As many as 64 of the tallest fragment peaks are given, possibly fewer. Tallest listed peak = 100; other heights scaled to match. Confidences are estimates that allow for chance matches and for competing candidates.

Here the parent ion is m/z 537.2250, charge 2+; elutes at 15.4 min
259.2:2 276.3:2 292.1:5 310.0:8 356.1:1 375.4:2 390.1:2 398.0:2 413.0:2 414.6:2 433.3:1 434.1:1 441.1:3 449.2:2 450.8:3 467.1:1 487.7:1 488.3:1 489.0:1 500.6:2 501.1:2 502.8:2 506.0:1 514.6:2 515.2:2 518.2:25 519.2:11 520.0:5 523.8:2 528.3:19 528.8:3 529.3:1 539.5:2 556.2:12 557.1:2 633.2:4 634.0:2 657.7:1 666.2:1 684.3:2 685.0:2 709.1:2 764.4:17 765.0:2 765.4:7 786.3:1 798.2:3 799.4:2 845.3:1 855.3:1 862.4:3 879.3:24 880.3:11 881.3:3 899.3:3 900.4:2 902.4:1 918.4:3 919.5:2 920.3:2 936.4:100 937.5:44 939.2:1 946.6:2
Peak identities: 518.2 -> y4; 633.2 -> y5 +D; 764.4 -> y6 +M; 879.3 -> y7 +D; 936.4 -> y8 +G; 310.0 -> b3 +HGD; 441.1 -> b4 +M; 556.2 -> b5 +D; 684.3 -> b6 +Q; 798.2 -> b7 +N; 899.3 -> b8 +T; 862.4 -> y7-NH3; 918.4 -> y8-H2O; 292.1 -> b3-H2O; 528.3 -> parent-H2O^2; 519.2 -> y4 M+1; 557.1 -> b5 M+1; 880.3 -> y7 M+1; 919.5 -> y8-H2O M+1; 937.5 -> y8 M+1
Proposed peptides:
  HGDMDQNTR (99%)
Elemental formula: C40H64N16O17S
Theoretical neutral mass: 1072.4356 Da
Precursor error: -0.1 ppm
Backbone bonds with an ion: 8 of 8
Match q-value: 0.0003
Peptide ends: one end was not made by the enzyme
Stretches of unproven order: none

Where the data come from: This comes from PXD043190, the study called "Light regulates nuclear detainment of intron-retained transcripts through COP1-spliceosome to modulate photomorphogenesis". Sample origin: Arabidopsis thaliana. Sample details: genotype: DCS5 overexpression (YFP tag); treatment: immunoprecipitation bait DCS5 (YFP tag). Digestion: trypsin. How were the spectra acquired? On Orbitrap Fusion, using HCD. Low-resolution MS/MS; allow 0.5 m/z on fragment masses.